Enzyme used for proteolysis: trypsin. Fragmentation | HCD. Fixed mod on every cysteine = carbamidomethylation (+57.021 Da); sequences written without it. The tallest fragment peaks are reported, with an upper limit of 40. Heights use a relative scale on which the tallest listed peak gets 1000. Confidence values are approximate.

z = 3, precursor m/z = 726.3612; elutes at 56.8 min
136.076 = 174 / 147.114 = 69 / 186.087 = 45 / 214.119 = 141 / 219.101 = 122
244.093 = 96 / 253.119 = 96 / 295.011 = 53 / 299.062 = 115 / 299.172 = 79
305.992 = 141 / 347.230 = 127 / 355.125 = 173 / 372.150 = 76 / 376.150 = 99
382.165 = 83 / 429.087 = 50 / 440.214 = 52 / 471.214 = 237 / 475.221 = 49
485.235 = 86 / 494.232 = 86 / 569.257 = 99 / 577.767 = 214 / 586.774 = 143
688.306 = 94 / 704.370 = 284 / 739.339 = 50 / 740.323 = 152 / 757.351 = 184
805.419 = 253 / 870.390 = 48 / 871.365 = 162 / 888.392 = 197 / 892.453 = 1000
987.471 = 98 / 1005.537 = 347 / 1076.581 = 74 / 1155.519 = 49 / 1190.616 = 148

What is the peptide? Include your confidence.
QDQITNGMVNAISTGNWSLK - very high

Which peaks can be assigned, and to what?
y_8 = 892.453, y_9 = 1005.537, y_6 = 704.370, y_7 = 805.419, b_8 = 888.392, b_7 = 757.351, b_3-NH3 = 355.125, b_8-NH3 = 871.365, b_7-NH3 = 740.323, y_11 = 1190.616, internal-VN = 214.119, y_3 = 347.230, b_5-NH3 = 569.257, b_9 = 987.471, b_2 = 244.093, b_4 = 485.235, internal-NAI = 299.172, b_3 = 372.150, y_10 = 1076.581, y_1 = 147.114, b_7-H2O = 739.339, b_11-NH3 = 1155.519, b_8-H2O = 870.390, internal-NA = 186.087

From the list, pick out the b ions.
b2, b3, b4, b7, b8 and b9.

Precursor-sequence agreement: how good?
The error is +1.6 ppm relative to the theoretical m/z of 726.3600.

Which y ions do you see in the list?
y1, y3, y6, y7, y8, y9, y10 and y11.